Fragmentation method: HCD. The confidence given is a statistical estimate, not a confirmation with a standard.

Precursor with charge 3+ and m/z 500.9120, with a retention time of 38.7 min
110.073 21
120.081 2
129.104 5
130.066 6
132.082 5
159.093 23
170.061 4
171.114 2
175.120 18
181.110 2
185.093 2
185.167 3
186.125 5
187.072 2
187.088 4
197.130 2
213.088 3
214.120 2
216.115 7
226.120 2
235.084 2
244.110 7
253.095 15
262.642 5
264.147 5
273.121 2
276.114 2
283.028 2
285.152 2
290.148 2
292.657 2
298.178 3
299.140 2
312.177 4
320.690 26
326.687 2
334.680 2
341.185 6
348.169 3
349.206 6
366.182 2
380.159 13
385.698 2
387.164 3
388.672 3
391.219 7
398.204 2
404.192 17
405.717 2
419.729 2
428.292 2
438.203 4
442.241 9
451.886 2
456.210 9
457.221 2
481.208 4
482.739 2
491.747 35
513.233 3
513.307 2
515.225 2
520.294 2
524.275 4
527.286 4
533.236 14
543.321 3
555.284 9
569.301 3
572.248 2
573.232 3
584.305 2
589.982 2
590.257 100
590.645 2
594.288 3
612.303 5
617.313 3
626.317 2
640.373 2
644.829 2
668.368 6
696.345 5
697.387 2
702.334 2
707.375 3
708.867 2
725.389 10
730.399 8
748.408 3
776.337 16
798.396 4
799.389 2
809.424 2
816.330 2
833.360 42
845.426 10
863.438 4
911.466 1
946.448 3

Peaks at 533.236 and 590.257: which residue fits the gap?
The separation is 57.021, consistent with glycine (G) at residue mass 57.021.

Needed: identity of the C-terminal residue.
Arginine, symbol R.

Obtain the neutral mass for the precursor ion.
First m/z − 1.00728, then × 3: 1499.714 Da.

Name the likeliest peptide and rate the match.
- PDKDVLGWGENDR | secure, 99%

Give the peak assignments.
175.12 = y1; 290.15 = y2; 404.19 = y3; 533.24 = y4; 590.26 = y5; 776.34 = y6; 388.67 = y6(2+); 833.36 = y7; 946.45 = y8; 644.83 = y11(2+); 702.33 = y12(2+); 213.09 = b2; 341.19 = b3; 456.21 = b4; 555.28 = b5; 668.37 = b6; 725.39 = b7; 911.47 = b8; 273.12 = y2-NH3; 387.16 = y3-NH3; 515.23 = y4-H2O; 572.25 = y5-H2O; 573.23 = y5-NH3; 380.16 = y6-NH3(2+); 816.33 = y7-NH3; 438.20 = b4-H2O; 707.38 = b7-H2O; 185.09 = a2; 527.29 = a5; 640.37 = a6; 171.11 = internal-LG; 187.07 = internal-GE; 216.12 = internal-GW-CO; 244.11 = internal-GW; 159.09 = immonium W

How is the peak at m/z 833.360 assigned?
m/z 833.360 = y7; the last 7 residues (GWGENDR), charge 1+.

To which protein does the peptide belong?
Serine/threonine-protein phosphatase PP1-gamma catalytic subunit (PPP1CC, P36873), residues 209 to 221.

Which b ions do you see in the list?
b2, b3, b4, b5, b6, b7 and b8.

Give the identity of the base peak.
Assignment for m/z 590.257: y5, i.e. the last 5 residues (GENDR), charge 1+.